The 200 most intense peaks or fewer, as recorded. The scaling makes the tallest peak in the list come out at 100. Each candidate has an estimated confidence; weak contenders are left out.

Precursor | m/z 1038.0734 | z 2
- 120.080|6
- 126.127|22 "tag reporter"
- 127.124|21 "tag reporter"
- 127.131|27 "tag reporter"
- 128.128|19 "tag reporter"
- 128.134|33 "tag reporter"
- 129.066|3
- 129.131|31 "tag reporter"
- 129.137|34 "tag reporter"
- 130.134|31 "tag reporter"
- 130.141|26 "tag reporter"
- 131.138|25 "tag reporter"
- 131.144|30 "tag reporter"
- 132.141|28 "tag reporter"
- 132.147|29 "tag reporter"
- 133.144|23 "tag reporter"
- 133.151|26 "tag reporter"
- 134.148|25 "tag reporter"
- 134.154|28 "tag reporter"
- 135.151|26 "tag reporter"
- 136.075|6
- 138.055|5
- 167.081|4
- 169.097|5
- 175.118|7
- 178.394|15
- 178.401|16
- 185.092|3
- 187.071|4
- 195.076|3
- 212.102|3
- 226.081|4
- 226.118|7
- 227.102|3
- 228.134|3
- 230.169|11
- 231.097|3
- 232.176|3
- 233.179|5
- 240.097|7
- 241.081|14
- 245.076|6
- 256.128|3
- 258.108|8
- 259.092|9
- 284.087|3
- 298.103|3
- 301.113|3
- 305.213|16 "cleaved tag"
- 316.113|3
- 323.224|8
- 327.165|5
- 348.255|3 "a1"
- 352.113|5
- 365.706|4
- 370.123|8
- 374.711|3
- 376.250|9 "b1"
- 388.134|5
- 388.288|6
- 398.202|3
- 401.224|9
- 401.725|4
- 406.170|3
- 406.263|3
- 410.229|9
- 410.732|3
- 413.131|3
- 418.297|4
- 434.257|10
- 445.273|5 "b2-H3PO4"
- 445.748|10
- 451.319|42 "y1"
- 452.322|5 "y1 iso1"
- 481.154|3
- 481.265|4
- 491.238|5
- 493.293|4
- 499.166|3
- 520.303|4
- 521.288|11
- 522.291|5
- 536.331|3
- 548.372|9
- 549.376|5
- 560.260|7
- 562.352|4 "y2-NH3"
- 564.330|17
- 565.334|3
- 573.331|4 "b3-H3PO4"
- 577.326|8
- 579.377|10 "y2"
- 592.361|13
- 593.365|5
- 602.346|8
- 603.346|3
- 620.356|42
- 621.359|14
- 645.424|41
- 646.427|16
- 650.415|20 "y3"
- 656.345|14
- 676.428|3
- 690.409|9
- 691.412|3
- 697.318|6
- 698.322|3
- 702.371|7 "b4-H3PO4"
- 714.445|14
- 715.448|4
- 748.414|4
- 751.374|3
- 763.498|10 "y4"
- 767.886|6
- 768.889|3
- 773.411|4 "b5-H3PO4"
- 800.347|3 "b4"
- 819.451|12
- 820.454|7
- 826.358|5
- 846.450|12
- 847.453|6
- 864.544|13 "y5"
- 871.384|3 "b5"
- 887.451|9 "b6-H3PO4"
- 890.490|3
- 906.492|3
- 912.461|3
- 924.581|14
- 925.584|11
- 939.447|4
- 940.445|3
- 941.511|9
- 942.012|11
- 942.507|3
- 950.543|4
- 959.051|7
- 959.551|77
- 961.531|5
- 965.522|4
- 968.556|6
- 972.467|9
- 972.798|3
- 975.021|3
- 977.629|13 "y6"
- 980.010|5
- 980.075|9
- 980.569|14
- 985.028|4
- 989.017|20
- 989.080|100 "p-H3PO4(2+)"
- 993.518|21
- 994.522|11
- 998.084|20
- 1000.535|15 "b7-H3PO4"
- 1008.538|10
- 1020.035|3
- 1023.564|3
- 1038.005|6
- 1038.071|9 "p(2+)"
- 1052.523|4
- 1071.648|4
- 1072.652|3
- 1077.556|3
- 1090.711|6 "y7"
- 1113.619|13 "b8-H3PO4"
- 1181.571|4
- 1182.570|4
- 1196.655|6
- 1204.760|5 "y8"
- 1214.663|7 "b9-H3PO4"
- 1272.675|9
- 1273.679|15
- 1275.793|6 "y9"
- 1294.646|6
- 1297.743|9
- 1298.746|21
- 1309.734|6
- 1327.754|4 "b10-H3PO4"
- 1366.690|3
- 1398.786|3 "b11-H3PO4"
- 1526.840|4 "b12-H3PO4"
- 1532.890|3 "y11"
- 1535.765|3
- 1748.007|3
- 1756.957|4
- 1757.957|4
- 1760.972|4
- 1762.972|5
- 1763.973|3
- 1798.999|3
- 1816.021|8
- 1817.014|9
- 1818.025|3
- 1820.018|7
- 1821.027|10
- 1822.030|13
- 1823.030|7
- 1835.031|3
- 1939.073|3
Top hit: (+304.21)-AS(+79.97)QEANLLTLAQK(+304.21) - 99%
Modifications: a TMTpro tag on the N-terminus, phosphorylation on S2 and a TMTpro tag on K13; Elemental formula: C75[13C]14H154N19[15N]4O30P; Calculated monoisotopic mass: 2074.1321 Da; Mass error: +0.1 ppm; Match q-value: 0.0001; Source protein: Mitotic deacetylase-associated SANT domain protein (MIDEAS, Q6PJG2); Location: 460-472; Stretches of unproven order: Q3-E4

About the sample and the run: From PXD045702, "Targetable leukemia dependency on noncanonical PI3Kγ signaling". The sample material stems from Homo sapiens. Urea lysis, reduction/alkylation, LysC/trypsin digestion, TMTpro-18plex labelling, Fe-NTA phosphopeptide enrichment (mini-phos), StageTip desalting; nanoLC on Accucore C18 column, Orbitrap Fusion Lumos with FAIMSpro, high-resolution MS2. Sample details: extract: phosphopeptide enrichment (Fe-NTA). Peptides were generated by digestion with trypsin. The instrument was Orbitrap Fusion Lumos, and the fragmentation method was HCD.